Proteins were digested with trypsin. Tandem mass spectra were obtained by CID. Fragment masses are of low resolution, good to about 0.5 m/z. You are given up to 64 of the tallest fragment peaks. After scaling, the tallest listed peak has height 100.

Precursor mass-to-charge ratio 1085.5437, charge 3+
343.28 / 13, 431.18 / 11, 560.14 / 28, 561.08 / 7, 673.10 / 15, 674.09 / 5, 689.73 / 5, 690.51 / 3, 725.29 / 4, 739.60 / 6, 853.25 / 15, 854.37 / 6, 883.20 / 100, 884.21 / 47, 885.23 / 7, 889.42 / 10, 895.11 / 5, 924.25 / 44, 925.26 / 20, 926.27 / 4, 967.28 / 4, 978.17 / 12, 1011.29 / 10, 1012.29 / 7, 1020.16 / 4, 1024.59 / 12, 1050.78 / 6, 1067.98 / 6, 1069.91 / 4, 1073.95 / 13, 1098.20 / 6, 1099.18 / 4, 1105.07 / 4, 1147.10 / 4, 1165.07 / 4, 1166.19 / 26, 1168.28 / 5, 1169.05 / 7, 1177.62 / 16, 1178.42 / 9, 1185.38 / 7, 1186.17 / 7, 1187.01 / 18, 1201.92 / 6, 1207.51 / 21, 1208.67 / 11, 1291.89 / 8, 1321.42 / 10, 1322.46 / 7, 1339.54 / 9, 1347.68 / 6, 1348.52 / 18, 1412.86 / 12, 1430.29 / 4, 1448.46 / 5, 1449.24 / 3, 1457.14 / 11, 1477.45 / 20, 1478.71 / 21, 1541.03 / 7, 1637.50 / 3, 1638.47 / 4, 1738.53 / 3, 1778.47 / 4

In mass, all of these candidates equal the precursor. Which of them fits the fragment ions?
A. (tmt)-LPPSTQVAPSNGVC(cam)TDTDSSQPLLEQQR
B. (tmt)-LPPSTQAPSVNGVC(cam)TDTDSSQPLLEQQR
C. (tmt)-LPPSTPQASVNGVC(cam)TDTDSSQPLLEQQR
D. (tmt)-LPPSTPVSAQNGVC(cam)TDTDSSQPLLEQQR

(B)
Matched b and y fragment ions: 21 for A, 23 for B, 19 for C and 18 for D.

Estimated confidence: almost certain, 99%
Labelled peaks: 431.18 [y3] | 560.14 [y4] | 561.08 [y4 isotope] | 673.10 [y5] | 674.09 [y5 isotope] | 725.29 [b5] | 853.25 [b6] | 854.37 [b6 isotope] | 883.20 [y7] | 884.21 [y7 isotope] | 889.42 [y15 2+] | 924.25 [b7] | 925.26 [b7 isotope] | 967.28 [y17 2+] | 978.17 [b17 2+] | 1011.29 [y8] | 1012.29 [y8 isotope] | 1024.59 [y18 2+] | 1069.91 [b19-H2O 2+] | 1073.95 [y19 2+] | 1098.20 [y9] | 1099.18 [y9 isotope] | 1166.19 [y21 2+] | 1168.28 [y10-NH3] | 1177.62 [b21-H2O 2+] | 1185.38 [y10] | 1187.01 [b21 2+] | 1207.51 [b10] | 1208.67 [b10 isotope] | 1321.42 [b11] | 1322.46 [b11 isotope] | 1339.54 [b24-H2O 2+ or b24-NH3 2+] | 1348.52 [b24 2+] | 1412.86 [b25 2+] | 1457.14 [y27 2+] | 1477.45 [b13] | 1637.50 [b14] | 1638.47 [b14 isotope] | 1738.53 [b15]